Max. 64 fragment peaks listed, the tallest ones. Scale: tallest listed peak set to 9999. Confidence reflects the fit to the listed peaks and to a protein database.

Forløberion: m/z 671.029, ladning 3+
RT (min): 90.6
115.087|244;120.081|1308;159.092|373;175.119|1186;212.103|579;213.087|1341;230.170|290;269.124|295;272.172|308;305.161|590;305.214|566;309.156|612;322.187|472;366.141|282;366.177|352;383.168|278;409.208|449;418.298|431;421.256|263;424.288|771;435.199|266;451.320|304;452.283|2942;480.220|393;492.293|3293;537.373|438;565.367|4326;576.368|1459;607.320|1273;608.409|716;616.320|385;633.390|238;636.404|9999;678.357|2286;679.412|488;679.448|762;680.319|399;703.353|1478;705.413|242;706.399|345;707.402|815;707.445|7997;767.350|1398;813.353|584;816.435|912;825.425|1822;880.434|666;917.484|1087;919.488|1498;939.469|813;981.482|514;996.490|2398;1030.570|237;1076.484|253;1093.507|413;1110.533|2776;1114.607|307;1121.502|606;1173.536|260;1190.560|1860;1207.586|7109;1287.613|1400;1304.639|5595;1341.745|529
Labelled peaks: 175.12 is y1 +R, 322.19 is y2 +F, 421.26 is y3 +V, 492.29 is y4 +A, 607.32 is y5 +D, 678.36 is y6 +A, 825.43 is y7 +F, 939.47 is y8 +N, 996.49 is y9 +G, 1110.53 is y10 +N, 1207.59 is y11 +P, 1304.64 is y12 +P, 452.28 is b1 +(tmtpro)-F, 565.37 is b2 +L, 636.40 is b3 +A, 707.45 is b4 +A, 305.16 is y2-NH3, 1093.51 is y10-NH3, 1190.56 is y11-NH3, 1287.61 is y12-NH3, 424.29 is a1, 537.37 is a2, 608.41 is a3, 679.45 is a4, 212.10 is int PN, 269.12 is int PNG, 309.16 is int PPN, 366.18 is int PPNG, 383.17 is int PNGN, 480.22 is int PPNGN, 120.08 is imm(F), 305.21 is tag ion
Candidate peptides:
1. (tmtpro)-FLAAPPNGNFADAVFR (confident, 99%)
Modified residues: a TMTpro tag on the N-terminus
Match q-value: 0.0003
Protein: DnaJ heat shock protein family (Hsp40) member C13 (Dnajc13, A0A8I6AFJ7)
Location: 361-376
Measured neutral mass: 2010.065 Da
Looks chimeric with: (tmtpro)-LTGMPDLTLSFM(ox)NPR, 3+, precursor 671.69. Ions: 272.17 is y2, 576.37 is b3, 680.32 is y5, 767.35 is y6, 880.43 is y7, 919.49 is b6, 981.48 is y8

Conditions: Organism of origin: Rattus norvegicus. Conditions of this sample: material: hippocampus; time: young adult (8 weeks old at start); tmt mix: ethanol gavage and water gavage rats; fraction: 15. Enzyme used for proteolysis: trypsin. Data were collected on Q Exactive HF.